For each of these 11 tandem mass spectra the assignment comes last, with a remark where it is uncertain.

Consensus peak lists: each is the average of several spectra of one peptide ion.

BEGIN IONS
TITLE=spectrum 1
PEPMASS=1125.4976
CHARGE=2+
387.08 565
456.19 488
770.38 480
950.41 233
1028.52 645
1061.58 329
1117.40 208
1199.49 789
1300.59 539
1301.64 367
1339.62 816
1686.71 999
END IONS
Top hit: LWYTPEC[Carbamidomethyl]TGNGSDGQAGPSPR (90%)
Molecular formula: C95H140N28O34S; Calculated mass: 2248.9807 Da
Matched peaks:
  456.19 y4
  1028.52 y11
  1199.49 y13
  1300.59 y14
  1686.71 y17
  950.41 b7
  1117.40 precursor-NH3++
  1301.64 y14 iso1

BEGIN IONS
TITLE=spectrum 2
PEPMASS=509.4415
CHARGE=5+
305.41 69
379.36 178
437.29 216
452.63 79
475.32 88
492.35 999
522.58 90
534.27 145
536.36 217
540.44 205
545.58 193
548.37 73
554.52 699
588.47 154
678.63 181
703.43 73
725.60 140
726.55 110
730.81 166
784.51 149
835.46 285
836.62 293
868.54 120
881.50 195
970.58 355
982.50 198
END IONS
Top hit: [Acetyl]-M[Oxidation]FGFGHHGQNPPAHGGVHQPTFK (90%)
Molecular formula: C115H159N35O30S; Calculated mass: 2542.1713 Da
Matched peaks:
  492.35 y4
  379.36 y6++
  970.58 y9
  554.52 y10++
  836.62 y16++
  475.32 y4-NH3
  835.46 b16-H2O++

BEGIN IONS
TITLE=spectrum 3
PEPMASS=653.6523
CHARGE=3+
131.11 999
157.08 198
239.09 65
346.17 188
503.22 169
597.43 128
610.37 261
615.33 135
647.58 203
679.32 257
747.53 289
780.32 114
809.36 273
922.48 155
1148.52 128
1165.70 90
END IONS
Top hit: LC[Carbamidomethyl]QTVQQDIM[Oxidation]HSGVQAK (90%)
Molecular formula: C80H135N25O28S2; Calculated mass: 1957.9350 Da
Matched peaks:
  346.17 y3
  615.33 y11++
  679.32 y12++
  503.22 b4
  647.58 precursor-H2O+++

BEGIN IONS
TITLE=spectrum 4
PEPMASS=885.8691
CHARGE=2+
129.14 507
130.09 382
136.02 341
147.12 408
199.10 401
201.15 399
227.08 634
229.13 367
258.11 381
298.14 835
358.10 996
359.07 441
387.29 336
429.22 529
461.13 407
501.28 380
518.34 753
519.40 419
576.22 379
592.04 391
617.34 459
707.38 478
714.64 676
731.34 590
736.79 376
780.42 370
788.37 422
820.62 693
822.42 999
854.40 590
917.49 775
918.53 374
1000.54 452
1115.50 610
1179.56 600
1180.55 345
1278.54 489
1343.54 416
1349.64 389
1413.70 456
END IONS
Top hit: MPEAYDM[Oxidation]GENVNQEK (99%)
Molecular formula: C72H111N19O29S2; Calculated mass: 1769.7237 Da
Matched peaks:
  147.12 y1
  518.34 y4
  617.34 y5
  731.34 y6
  917.49 y8
  1179.56 y10
  1413.70 y12
  820.62 y14++
  229.13 b2
  358.10 b3
  429.22 b4
  854.40 b7
  129.14 y1-H2O
  201.15 a2
  707.38 b6 or y12++
  136.02 imm Y
  918.53 y8 iso1
  1180.55 y10 iso1

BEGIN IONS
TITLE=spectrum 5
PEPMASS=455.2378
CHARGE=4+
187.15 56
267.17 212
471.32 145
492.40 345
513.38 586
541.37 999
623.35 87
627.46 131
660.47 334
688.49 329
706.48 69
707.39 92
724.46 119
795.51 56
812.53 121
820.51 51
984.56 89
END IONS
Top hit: REIAAFFGNANHETIK (90%)
Molecular formula: C81H124N24O24; Calculated mass: 1816.9220 Da
Matched peaks:
  627.46 y5
  812.53 y7
  492.40 y9++
  541.37 b5
  688.49 b6
  724.46 y6-NH3
  795.51 y7-NH3
  513.38 a5
  660.47 a6

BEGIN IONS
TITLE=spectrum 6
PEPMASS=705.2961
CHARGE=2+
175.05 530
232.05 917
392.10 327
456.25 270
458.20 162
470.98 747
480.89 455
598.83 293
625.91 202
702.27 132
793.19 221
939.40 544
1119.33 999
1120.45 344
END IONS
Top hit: LLDEM[Oxidation]NDESDGR (90%)
Molecular formula: C54H88N16O26S; Calculated mass: 1408.5776 Da
Matched peaks:
  175.05 y1
  232.05 y2
  939.40 y8
  470.98 b4

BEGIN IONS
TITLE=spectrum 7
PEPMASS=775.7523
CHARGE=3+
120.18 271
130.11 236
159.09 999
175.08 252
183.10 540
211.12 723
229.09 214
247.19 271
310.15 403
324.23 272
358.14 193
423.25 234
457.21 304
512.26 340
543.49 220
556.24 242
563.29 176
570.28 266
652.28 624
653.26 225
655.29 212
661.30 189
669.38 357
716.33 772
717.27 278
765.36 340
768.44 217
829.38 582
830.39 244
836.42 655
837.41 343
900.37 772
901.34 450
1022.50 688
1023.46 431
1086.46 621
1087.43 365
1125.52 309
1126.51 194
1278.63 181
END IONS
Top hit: LPIVFVVENN[Deamidated]LWAIGM[Oxidation]SHIR (50%); LPIVFVVEN[Deamidated]NLWAIGM[Oxidation]SHIR (45%)
Matched peaks (first sequence):
  175.08 y1
  512.26 y4
  716.33 y6
  829.38 y7
  900.37 y8
  1086.46 y9
  211.12 b2
  324.23 b3
  423.25 b4
  570.28 b5
  669.38 b6
  768.44 b7
  183.10 a2
  120.18 imm F
  159.09 imm W
  717.27 y6 iso1
  830.39 y7 iso1
  901.34 y8 iso1
  1087.43 y9 iso1

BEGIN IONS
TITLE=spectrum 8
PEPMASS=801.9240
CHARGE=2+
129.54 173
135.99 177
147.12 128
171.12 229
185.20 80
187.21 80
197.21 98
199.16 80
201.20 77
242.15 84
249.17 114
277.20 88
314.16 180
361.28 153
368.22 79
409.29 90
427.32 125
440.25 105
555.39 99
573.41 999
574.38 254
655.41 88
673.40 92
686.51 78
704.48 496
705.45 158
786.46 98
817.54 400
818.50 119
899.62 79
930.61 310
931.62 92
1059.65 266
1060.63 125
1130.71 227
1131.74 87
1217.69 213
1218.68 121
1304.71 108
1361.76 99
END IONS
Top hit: LGAGSSAELLMPDTLK (99%)
Molecular formula: C69H119N17O24S; Calculated mass: 1601.8335 Da
Matched peaks:
  147.12 y1
  361.28 y3
  573.41 y5
  704.48 y6
  817.54 y7
  930.61 y8
  1059.65 y9
  1130.71 y10
  1217.69 y11
  1304.71 y12
  1361.76 y13
  171.12 b2
  242.15 b3
  673.40 b8
  786.46 b9
  899.62 b10
  555.39 y5-H2O
  686.51 y6-H2O
  368.22 b5-H2O
  655.41 b8-H2O
  574.38 y5 iso1
  705.45 y6 iso1
  818.50 y7 iso1
  931.62 y8 iso1
  1060.63 y9 iso1
  1131.74 y10 iso1
  1218.68 y11 iso1

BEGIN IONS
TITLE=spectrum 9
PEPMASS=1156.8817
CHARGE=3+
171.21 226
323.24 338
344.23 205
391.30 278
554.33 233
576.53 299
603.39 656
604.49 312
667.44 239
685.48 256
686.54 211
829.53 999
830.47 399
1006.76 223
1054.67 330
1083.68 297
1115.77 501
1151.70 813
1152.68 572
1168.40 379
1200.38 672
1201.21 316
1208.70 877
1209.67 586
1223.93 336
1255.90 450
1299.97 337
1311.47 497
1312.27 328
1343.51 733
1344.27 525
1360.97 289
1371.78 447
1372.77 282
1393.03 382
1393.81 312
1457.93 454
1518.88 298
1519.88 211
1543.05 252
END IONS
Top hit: LGSQGLEVSAQGLGC[Carbamidomethyl]MGM[Oxidation]SAFYGPPKPEPDMIK (45%); LGSQGLEVSAQGLGC[Carbamidomethyl]M[Oxidation]GMSAFYGPPKPEPDMIK (45%)
Matched peaks (first sequence):
  391.30 y3
  603.39 y5
  829.53 y7
  1054.67 y9
  1151.70 y10
  576.53 y10++
  1208.70 y11
  1371.78 y12
  1518.88 y13
  1006.76 y18++
  1200.38 y22++
  1299.97 y24++
  1343.51 y25++
  1393.03 y26++
  171.21 b2
  685.48 b7
  667.44 b7-H2O
  1360.97 b27-NH3++
  604.49 y5 iso1
  830.47 y7 iso1
  1152.68 y10 iso1
  1209.67 y11 iso1
  1372.77 y12 iso1
  1519.88 y13 iso1

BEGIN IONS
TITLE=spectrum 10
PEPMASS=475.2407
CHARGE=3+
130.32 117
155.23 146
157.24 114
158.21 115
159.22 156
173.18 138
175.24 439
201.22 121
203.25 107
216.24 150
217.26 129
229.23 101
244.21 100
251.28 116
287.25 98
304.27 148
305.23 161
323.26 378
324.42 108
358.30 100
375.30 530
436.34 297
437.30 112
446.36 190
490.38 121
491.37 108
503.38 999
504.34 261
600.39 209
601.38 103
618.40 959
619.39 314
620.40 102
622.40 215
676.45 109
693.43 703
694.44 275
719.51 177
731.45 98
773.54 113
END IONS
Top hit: NAHLWALDGAAER (99%)
Molecular formula: C62H94N20O19; Calculated mass: 1422.7004 Da
Matched peaks:
  175.24 y1
  304.27 y2
  375.30 y3
  446.36 y4
  503.38 y5
  618.40 y6
  731.45 y7
  323.26 b3
  436.34 b4
  622.40 b5
  693.43 b6
  157.24 y1-H2O
  287.25 y2-NH3
  358.30 y3-NH3
  600.39 y6-H2O
  305.23 b3-H2O
  158.21 a2 or y1-NH3
  159.22 imm W
  437.30 b4 iso1
  504.34 y5 iso1
  601.38 y6-H2O iso1
  619.39 y6 iso1
  694.44 b6 iso1

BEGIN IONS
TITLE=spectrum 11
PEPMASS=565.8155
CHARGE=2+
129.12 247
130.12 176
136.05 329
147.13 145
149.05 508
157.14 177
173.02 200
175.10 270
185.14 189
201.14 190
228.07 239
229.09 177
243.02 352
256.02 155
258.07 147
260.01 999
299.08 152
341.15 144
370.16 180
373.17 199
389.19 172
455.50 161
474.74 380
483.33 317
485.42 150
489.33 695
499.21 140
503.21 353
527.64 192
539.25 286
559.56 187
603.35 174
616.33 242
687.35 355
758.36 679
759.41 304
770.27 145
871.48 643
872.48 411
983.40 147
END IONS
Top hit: MQIAAINLEK (99%)
Molecular formula: C49H87N13O15S; Calculated mass: 1129.6165 Da
Matched peaks:
  147.13 y1
  389.19 y3
  503.21 y4
  616.33 y5
  687.35 y6
  758.36 y7
  871.48 y8
  260.01 b2
  373.17 b3
  129.12 y1-H2O
  258.07 y2-H2O
  243.02 b2-NH3
  759.41 y7 iso1
  872.48 y8 iso1

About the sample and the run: Taxon: Zea mays. The method of fragmentation was HCD. Fragment m/z values are accurate only to about 0.5.